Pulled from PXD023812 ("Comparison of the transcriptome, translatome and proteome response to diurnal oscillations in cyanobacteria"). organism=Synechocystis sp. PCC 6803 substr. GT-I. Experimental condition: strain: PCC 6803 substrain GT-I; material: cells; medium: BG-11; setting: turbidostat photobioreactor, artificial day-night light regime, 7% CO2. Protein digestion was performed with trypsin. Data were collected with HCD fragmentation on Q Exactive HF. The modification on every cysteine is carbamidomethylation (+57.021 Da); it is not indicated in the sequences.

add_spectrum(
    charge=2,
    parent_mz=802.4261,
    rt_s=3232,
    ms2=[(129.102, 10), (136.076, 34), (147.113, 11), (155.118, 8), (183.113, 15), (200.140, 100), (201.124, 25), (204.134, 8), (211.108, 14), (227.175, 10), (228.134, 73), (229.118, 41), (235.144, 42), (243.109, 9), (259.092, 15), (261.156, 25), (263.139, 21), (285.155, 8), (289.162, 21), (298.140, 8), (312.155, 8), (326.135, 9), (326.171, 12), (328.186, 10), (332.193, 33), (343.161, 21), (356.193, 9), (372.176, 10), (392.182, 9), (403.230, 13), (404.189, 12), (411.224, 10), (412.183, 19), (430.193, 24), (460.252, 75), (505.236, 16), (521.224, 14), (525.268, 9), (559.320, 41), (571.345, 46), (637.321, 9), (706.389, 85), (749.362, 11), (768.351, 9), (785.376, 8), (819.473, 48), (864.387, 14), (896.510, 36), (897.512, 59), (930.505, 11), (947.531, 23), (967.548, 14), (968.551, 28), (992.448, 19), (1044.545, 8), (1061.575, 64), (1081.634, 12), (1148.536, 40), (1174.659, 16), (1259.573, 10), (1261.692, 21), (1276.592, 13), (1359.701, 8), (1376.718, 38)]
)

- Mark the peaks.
  y1 (147.113) | y2 (204.134) | y3 (261.156) | y4 (332.193) | y5 (403.230) | y6 (460.252) | y7 (559.320) | y8 (706.389) | y9 (819.473) | y10 (947.531) | y11 (1061.575) | y12 (1174.659) | y13 (1261.692) | y14 (1376.718) | b2 (228.134) | b3 (343.161) | b4 (430.193) | b7 (785.376) | y1-H2O (129.102) | y10-NH3 (930.505) | y11-NH3 (1044.545) | y14-NH3 (1359.701) | b2-NH3 (211.108) | b3-NH3 (326.135) | b4-H2O (412.183) | b5-H2O (525.268) | b7-NH3 (768.351) | a2 (200.140) | int. SL-H2O (183.113) | int. SL (201.124) | int. LD (229.118) | int. NQ (243.109) | int. LNQ (356.193)

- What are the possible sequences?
  NLDSLNQIFVGAAGGK - very high, 99%

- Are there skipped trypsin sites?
  Zero missed sites.